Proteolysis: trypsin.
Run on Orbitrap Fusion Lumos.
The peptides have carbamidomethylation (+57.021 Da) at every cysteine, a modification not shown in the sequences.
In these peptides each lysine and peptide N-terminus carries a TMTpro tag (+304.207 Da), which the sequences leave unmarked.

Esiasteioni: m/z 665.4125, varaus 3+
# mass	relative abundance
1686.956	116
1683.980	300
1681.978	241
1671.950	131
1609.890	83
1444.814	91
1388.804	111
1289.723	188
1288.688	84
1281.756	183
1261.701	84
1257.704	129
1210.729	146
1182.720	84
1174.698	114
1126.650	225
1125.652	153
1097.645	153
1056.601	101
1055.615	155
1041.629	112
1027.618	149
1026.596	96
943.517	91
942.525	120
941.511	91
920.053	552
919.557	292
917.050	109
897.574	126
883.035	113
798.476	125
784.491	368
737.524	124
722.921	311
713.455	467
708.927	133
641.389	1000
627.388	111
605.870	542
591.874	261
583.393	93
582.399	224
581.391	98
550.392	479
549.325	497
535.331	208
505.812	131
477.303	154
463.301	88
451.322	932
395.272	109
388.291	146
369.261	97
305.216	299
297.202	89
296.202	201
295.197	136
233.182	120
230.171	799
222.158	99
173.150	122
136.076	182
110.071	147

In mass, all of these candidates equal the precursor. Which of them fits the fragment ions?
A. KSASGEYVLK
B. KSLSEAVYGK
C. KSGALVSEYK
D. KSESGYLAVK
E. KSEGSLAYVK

E

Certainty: confident, 99%
What each peak is:
- imm(Y), 136.076
- cleaved tag, 305.216
- b1++, 369.261
- y1+, 451.322
- b3++, 477.303
- b4++, 505.812
- b5++, 549.325
- y2+, 550.392
- b6++, 605.870
- b7++, 641.389
- y3+, 713.455
- b8++, 722.921
- b1+, 737.524
- y4+, 784.491
- y5+, 897.574
- y7+, 1041.629
- b5+, 1097.645
- b6+, 1210.729
- y9+, 1257.704
- b7+, 1281.756